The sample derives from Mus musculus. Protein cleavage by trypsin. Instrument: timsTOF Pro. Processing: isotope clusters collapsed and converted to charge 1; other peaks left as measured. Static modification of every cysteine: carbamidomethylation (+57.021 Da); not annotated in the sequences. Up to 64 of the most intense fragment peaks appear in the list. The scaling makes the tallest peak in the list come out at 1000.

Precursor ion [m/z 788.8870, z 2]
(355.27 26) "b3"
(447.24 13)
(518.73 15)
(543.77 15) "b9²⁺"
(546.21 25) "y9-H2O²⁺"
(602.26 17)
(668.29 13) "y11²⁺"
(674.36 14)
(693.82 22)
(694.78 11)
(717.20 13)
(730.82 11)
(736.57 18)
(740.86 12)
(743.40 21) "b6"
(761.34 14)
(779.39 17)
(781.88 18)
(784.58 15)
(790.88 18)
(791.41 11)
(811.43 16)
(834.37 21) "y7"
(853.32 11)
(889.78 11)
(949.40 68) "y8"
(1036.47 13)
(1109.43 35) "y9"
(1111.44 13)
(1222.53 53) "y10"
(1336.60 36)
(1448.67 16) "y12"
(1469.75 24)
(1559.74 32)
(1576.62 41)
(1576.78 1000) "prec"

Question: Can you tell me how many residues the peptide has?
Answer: The peptide has 13 residues.

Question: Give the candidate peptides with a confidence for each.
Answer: KILICDNNDQTSR 0.99

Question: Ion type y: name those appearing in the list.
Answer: y7, y8, y9, y10, y11 and y12.

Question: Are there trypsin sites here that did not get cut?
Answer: 1 in total, after K1.